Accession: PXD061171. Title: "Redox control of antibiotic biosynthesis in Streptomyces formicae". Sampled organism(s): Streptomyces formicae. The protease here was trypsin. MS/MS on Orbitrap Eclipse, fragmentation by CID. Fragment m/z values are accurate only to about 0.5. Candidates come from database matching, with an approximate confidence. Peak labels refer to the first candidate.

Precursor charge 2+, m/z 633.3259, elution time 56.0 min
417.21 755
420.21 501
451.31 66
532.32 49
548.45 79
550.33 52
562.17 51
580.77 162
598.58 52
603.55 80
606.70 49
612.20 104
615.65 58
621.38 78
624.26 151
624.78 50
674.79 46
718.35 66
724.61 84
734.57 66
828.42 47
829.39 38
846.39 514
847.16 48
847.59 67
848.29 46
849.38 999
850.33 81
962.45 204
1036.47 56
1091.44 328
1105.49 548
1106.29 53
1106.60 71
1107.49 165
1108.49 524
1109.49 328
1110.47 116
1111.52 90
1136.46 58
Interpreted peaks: b4 = 849.38; y3 = 417.21; y6 = 846.39; b1 = 420.21; b6 = 1091.44; b5 = 962.45; p-H2O^2 = 624.26; b4 isotope = 850.33; y5 = 718.35; y4 = 532.32; y6-H2O = 828.42
Ranking:
- (tmtpro)-DQWDIER [0.99]
Modified residues: a TMTpro tag on the N-terminus | Formula: C49[13C]7H85N13[15N]2O18 | Precursor error: -0.0 ppm | Explained intensity: 53% | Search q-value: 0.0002 | Order not fixed by the main ion series: none